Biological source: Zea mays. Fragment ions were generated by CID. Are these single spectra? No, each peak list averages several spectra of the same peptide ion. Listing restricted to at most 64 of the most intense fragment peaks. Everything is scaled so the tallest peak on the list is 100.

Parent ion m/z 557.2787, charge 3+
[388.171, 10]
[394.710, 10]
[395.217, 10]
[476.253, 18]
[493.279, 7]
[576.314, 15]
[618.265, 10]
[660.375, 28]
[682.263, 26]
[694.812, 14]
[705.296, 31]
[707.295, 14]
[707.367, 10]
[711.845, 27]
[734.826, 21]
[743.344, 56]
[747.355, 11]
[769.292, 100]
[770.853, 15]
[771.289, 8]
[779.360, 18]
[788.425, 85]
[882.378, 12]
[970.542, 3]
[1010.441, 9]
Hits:
1. LAPHIQQLSM[+15.9949]ESN[+0.9840]GK - 90%
Modified residues: oxidation on M10 and deamidation on N13
Formula: C70H116N20O25S
Monoisotopic mass: 1668.8141 Da
Intensity explained: 74%
Bonds covered: 6 of 14
Taxon: Zea mays
Residues whose order the peaks leave open: L1-A2, H4-Q6, M10-K15
Matched peaks: y4-18 388.171 | int PHIQ 476.253 | y6-64 618.265 | b6 660.375 | y6 682.263 | y12(2+) 694.812 | y7-64 705.296 | y13-17(2+) 734.826 | y13(2+) 743.344 | y7 769.292 | b7 788.425 | y8 882.378 | b9-18 970.542 | y9 1010.441